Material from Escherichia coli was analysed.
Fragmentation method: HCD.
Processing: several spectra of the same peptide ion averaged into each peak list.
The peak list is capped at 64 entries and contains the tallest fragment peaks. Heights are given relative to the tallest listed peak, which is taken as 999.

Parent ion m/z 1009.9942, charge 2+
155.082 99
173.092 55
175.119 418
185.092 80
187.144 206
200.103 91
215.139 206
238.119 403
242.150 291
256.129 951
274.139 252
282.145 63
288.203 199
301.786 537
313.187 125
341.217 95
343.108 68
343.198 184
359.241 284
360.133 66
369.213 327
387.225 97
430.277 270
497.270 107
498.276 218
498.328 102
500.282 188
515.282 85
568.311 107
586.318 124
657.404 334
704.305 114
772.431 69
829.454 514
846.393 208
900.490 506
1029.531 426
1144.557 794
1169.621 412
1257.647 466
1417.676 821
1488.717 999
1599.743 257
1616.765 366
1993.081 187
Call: ATTLQAC[Carbamidomethyl]LDESGDNLAALR 0.99
Molecular formula: C82H139N25O32S; Calculated mass: 2017.9739 Da; Backbone bonds with an ion: 12 of 18; Stretches of unproven order: A1-T2, C7-S11, N14-L15
Peak identities:
* 155.082 = b2-H2O
* 173.092 = b2
* 175.119 = y1
* 256.129 = b3-H2O
* 274.139 = b3
* 288.203 = y2
* 313.187 = int(LQA)
* 343.198 = int(TLQ)
* 359.241 = y3
* 360.133 = int(QAC[Carbamidomethyl])
* 369.213 = b4-H2O
* 387.225 = b4
* 430.277 = y4
* 497.270 = b5-H2O
* 515.282 = b5
* 568.311 = b6-H2O
* 586.318 = b6
* 657.404 = y6
* 772.431 = y7
* 829.454 = y8